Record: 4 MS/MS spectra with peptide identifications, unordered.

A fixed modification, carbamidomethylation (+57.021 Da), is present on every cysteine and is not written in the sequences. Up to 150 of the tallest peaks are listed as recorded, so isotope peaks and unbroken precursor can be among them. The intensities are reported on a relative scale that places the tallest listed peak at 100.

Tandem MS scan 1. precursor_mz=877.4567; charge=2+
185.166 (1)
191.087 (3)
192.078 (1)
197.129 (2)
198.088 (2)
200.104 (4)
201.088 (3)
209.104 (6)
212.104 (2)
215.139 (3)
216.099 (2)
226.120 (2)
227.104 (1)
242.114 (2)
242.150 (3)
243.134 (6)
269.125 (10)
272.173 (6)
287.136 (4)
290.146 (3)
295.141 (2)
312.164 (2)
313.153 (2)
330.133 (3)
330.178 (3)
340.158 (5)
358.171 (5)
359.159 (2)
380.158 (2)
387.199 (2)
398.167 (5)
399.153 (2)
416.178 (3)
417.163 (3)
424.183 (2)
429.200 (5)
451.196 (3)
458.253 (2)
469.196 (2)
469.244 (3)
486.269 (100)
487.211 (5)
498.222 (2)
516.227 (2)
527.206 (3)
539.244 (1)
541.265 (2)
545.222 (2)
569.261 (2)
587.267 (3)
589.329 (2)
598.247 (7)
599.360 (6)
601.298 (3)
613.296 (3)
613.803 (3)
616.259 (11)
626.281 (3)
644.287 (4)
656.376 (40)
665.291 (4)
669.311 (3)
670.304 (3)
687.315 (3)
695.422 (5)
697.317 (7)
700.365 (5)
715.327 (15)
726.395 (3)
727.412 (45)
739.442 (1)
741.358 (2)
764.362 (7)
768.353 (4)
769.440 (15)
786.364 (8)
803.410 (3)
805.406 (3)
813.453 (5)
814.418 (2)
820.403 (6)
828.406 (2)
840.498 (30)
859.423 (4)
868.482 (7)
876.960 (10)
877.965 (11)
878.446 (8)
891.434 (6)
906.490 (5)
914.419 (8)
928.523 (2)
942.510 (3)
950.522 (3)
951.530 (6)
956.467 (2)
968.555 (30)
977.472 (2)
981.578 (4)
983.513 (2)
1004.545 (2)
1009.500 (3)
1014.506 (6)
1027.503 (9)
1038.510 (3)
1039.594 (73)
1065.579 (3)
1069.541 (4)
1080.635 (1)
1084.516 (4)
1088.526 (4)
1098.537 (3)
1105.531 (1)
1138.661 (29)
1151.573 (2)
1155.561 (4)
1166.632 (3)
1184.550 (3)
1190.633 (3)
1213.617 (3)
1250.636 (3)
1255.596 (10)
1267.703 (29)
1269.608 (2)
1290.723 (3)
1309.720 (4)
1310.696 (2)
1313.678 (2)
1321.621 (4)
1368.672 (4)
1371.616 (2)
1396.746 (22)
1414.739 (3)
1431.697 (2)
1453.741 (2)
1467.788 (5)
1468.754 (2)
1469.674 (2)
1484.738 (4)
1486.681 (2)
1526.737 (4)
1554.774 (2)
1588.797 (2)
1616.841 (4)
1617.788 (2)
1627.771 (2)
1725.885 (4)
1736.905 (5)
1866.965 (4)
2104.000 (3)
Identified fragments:
y4: 486.269
y10: 1039.594
y7: 727.412
y6: 656.376
y9: 968.555
y8: 840.498
y11: 1138.661
y12: 1267.703
y13: 1396.746
b8: 715.327
b7: 616.259
b4-H2O: 269.125
b11: 1027.503
b9: 786.364
b10: 914.419
b7-H2O: 598.247
b8-H2O: 697.317
y5: 599.360
y9-NH3: 951.530
b5: 358.171
y14: 1467.788
internal-AEEV: 429.200
b5-H2O: 340.158
b6: 487.211
b13: 1155.561
b3: 200.104
b4: 287.136
b9-H2O: 768.353
internal-SAEE: 417.163
y2: 290.146
y4-NH3: 469.244
b14-H2O: 1250.636
internal-QL: 242.150
internal-AEE: 330.133
b12: 1098.537
a5: 330.178
internal-AE: 201.088
b11-H2O: 1009.500
internal-GAS: 216.099
internal-PV: 197.129
internal-ASAE: 359.159
internal-GAS-H2O: 198.088
Rank 1: AGASAEEVAQLAGIPVDR
Confidence in the match: 99%
Close rivals: none found
Neutral mass: 1752.899 Da

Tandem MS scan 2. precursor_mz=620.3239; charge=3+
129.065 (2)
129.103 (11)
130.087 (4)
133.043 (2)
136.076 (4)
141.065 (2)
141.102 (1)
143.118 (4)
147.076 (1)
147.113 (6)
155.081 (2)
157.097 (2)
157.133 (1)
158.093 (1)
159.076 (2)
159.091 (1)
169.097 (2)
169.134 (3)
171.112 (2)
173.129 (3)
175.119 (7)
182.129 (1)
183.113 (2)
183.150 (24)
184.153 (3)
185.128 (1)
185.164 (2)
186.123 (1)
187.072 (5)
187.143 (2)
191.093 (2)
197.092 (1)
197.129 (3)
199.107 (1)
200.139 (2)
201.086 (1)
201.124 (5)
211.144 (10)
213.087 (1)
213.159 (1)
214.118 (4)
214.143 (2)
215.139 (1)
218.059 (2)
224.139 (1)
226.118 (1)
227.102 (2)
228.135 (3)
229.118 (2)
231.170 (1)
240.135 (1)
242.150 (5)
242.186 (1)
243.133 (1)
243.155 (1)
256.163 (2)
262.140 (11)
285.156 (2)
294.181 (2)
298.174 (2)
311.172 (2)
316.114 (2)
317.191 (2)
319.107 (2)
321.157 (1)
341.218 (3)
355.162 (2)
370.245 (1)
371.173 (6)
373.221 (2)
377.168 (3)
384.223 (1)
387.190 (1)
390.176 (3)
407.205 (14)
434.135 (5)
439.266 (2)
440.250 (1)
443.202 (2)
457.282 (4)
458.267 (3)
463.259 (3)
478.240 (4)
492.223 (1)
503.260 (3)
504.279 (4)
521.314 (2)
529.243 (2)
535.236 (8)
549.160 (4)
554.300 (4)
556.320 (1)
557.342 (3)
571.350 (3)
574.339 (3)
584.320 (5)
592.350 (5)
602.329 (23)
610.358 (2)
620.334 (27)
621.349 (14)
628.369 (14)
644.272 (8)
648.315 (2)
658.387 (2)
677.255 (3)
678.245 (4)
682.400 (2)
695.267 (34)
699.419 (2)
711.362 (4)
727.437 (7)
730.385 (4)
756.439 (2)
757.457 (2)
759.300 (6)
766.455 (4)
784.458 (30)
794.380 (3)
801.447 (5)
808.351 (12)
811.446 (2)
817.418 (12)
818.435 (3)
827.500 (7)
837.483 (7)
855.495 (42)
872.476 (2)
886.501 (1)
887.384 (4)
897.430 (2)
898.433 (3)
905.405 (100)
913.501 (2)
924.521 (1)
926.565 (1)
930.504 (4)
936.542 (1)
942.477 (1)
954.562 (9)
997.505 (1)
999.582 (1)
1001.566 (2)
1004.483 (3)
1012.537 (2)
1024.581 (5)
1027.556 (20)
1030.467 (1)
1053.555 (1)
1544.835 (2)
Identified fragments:
y8: 905.405
b9: 855.495
y6: 695.267
b8: 784.458
internal-PI-CO: 183.150
b6: 628.369
y7: 808.351
y1-H2O: 129.103
y2: 262.140
internal-PI: 211.144
b10: 954.562
y5: 535.236
internal-PICGTD: 644.272
b7: 727.437
b9-H2O: 837.483
a9: 827.500
internal-PIC: 371.173
y1: 147.113
internal-CGTD: 434.135
internal-DL-CO: 201.124
internal-LG-CO: 143.118
internal-GVG: 214.118
y6-NH3: 678.245
y1-NH3: 130.087
b8-H2O: 766.455
internal-VP: 197.129
b4: 458.267
internal-VP-CO: 169.134
b12-NH3++: 574.339
y3: 377.168
internal-VGA: 228.135
internal-PI-CO M+1: 184.153
b5: 571.350
y6-H2O: 677.255
y9: 1004.483
internal-GT: 159.076
internal-CGT: 319.107
Imm-C(cam): 133.043
internal-GT-H2O: 141.065
internal-LG: 171.112
internal-GVGA: 285.156
b6-H2O: 610.358
internal-GA: 129.065
internal-PICGT: 529.243
internal-GV: 157.097
internal-LT-CO: 187.143
internal-DL: 229.118
internal-CG: 218.059
b4-H2O: 440.250
internal-LT: 215.139
b8-NH3++: 384.223
internal-TDLG: 387.190
b2: 242.186
a10: 926.565
Rank 1: KLTDLGVGAVPICGTDDK
Confidence in the match: 99%
Close rivals: none found
Neutral mass: 1857.950 Da

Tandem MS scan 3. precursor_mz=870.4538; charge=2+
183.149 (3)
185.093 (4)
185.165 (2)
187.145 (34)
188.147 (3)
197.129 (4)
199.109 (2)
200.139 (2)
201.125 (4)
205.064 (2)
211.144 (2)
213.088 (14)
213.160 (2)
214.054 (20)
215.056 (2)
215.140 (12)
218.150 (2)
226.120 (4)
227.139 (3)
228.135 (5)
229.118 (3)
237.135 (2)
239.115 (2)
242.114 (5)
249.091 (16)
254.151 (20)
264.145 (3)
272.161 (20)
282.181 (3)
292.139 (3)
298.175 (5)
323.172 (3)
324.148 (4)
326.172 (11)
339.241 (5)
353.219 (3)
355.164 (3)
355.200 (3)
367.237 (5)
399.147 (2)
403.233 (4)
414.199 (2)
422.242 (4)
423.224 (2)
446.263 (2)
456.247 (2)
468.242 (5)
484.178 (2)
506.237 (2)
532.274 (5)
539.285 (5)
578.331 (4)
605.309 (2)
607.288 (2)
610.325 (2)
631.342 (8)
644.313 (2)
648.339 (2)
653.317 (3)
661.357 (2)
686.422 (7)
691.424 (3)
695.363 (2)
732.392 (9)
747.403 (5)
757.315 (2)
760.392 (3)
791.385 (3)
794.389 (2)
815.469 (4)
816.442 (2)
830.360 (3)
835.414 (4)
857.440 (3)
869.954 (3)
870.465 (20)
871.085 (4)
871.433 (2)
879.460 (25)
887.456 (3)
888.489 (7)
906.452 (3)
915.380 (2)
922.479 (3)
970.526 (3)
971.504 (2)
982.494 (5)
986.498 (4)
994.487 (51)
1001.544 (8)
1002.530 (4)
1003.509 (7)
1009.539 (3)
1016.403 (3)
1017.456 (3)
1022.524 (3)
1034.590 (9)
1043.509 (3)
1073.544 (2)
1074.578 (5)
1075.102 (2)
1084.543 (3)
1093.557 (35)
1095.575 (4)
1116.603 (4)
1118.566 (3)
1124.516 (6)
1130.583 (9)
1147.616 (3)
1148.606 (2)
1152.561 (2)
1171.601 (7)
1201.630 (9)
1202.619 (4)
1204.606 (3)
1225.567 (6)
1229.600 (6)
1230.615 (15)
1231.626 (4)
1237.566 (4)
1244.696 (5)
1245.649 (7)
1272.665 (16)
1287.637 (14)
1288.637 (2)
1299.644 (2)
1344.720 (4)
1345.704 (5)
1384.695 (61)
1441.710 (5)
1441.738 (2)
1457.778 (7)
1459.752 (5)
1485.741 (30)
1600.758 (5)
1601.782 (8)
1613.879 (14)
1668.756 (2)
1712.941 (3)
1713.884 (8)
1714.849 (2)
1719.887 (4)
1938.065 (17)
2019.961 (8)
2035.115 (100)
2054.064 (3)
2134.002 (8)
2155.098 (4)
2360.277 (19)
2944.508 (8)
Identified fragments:
y11: 1272.665
y10: 1201.630
y9: 1130.583
y8: 1001.544
y6: 686.422
b6: 539.285
b5: 468.242
y7: 815.469
b4: 355.164
b7: 610.325
Rank 1: ADPALAAEWEPLLTSR
Confidence in the match: 90%
Close rivals: none found
Neutral mass: 1738.893 Da

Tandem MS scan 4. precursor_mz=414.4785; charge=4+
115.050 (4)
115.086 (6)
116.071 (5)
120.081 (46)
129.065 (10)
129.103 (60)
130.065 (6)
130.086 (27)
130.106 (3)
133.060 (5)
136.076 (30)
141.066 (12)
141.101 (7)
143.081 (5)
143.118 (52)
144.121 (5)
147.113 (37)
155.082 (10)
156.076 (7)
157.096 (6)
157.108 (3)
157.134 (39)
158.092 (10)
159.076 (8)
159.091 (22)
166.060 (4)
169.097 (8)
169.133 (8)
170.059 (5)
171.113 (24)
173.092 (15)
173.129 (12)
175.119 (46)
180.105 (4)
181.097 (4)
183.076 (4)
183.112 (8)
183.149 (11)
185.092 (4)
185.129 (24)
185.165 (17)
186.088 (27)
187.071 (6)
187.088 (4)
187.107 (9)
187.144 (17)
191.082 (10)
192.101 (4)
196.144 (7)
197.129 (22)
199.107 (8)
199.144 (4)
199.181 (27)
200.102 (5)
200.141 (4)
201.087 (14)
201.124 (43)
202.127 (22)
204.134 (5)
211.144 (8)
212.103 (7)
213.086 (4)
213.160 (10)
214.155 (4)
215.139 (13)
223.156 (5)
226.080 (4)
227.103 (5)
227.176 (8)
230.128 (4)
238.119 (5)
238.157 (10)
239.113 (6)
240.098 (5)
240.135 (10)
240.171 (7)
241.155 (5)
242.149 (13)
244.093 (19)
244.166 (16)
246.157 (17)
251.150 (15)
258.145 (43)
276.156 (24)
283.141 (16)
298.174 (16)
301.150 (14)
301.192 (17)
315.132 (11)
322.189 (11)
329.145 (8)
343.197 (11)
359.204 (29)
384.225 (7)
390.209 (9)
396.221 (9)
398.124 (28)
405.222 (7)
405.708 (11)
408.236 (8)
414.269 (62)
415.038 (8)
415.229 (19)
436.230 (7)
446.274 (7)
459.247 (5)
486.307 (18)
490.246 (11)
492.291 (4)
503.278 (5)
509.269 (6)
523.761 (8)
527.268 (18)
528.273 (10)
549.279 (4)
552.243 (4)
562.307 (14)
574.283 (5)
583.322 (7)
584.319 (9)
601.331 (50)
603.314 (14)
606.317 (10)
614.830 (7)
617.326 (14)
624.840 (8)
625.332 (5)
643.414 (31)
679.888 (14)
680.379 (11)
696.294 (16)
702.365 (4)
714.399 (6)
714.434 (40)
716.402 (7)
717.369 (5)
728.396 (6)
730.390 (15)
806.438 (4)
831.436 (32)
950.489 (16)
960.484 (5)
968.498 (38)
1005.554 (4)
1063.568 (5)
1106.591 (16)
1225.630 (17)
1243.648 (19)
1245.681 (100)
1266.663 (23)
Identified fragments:
y1-H2O: 129.103
a2: 143.118
Imm-F: 120.081
y2-H2O: 258.145
y1: 147.113
y1-NH3: 130.086
y2: 276.156
b2: 171.113
y10: 1243.648
y10-H2O: 1225.630
y9: 1106.591
a2 M+1: 144.121
a3: 200.141
y3-H2O++: 187.088
y6: 702.365
y1-H2O M+1: 130.106
Rank 1: IGGALHTFRPLTDEK
Confidence in the match: 90%
Close rivals: none found
Neutral mass: 1653.885 Da

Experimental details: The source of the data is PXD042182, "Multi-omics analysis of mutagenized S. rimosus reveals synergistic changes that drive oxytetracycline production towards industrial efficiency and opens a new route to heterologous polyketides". The origin of the sample is Streptomyces rimosus subsp. rimosus. Glass-bead lysis in ammonium bicarbonate, trifluoroethanol, DTT/iodoacetamide, trypsin digestion, SepPak cleanup; nanoLC C18 67 min gradient on Q Exactive Plus, data-dependent top 10 HCD; MaxQuant label-free quantification. Cleaved with trypsin. Multiply charged fragments may be listed at their singly charged m/z, since the data were charge-deconvoluted.